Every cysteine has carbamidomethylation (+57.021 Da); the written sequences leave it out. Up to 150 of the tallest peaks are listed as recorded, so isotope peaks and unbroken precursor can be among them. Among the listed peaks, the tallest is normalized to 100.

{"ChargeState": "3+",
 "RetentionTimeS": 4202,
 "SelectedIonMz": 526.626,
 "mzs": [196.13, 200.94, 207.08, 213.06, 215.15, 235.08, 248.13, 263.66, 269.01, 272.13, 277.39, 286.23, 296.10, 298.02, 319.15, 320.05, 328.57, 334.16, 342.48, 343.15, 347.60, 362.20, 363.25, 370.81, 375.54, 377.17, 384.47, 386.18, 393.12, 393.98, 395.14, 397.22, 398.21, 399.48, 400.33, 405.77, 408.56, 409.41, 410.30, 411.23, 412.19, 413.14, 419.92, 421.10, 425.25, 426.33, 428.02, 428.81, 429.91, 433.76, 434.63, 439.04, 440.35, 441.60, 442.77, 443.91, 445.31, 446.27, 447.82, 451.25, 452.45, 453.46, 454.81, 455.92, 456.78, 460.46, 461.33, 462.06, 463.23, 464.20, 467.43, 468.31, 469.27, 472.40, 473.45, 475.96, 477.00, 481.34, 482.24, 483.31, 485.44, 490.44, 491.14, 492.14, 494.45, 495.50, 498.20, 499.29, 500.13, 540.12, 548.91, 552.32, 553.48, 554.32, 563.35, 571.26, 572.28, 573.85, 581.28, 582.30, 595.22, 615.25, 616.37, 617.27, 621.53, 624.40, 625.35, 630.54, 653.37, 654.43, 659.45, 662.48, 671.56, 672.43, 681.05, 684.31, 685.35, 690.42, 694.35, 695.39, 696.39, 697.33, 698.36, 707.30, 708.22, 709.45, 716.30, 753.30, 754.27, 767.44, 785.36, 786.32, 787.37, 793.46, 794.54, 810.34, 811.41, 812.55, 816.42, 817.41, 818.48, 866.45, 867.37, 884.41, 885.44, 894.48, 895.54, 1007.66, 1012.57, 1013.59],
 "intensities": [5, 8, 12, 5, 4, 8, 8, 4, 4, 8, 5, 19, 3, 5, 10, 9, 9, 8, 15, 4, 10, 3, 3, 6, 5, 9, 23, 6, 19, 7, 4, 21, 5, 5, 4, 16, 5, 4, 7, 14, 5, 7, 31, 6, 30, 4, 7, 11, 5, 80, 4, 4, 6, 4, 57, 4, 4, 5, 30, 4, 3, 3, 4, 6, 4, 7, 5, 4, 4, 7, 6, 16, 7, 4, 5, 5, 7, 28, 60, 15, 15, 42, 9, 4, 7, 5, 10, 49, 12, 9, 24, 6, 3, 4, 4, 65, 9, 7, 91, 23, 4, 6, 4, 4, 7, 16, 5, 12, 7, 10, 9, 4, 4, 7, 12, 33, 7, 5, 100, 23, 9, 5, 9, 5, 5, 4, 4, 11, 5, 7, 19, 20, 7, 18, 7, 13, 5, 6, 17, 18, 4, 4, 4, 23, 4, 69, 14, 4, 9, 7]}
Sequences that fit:
- DRNNAITVLVYTAK (confident)
Modifications: none | Calculated monoisotopic mass: 1576.8573 Da | Bond coverage: 10 of 13 | Source protein: Small ribosomal subunit protein uS3 (rpsC, Q601K8) | Protein positions: 60-73 | Protein's organism: Mesomycoplasma hyopneumoniae | Neutral mass: 1576.856 Da | Residues the ladder does not order: D1-R2, N4-A5, A13-K14
Identified fragments:
| m/z | ion |
|---|---|
| 272.13 | b2 |
| 286.23 | b5²⁺ |
| 319.15 | y3 |
| 386.18 | b3 |
| 393.12 | b7²⁺ |
| 397.22 | y7²⁺ |
| 433.76 | b8-H2O²⁺ |
| 442.77 | b8²⁺ |
| 447.82 | y8²⁺ |
| 482.24 | y4 |
| 483.31 | y4 isotope |
| 490.44 | b9-H2O²⁺ |
| 499.29 | b9²⁺ |
| 548.91 | b10²⁺ |
| 571.26 | b5 |
| 572.28 | b5 isotope |
| 581.28 | y5 |
| 582.30 | y5 isotope |
| 630.54 | b11²⁺ |
| 681.05 | b12²⁺ |
| 684.31 | b6 |
| 685.35 | b6 isotope |
| 694.35 | y6 |
| 695.39 | y6 isotope |
| 785.36 | b7 |
| 793.46 | y7 |
| 794.54 | y7 isotope |
| 884.41 | b8 |
| 885.44 | b8 isotope |
| 894.48 | y8 |
| 895.54 | y8 isotope |
| 1007.66 | y9 |

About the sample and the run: The study's record names Mesomycoplasma hyopneumoniae 232 and Mycoplasma feriruminatoris. The sample: strain: 232; material: cells; medium: Hayflick medium without glucose with 0.5% sodium pyruvate; time: 48 h growth. Digested with trypsin. Fragmentation: CID; instrument: LTQ Orbitrap Velos. Fragment m/z values are accurate only to about 0.5.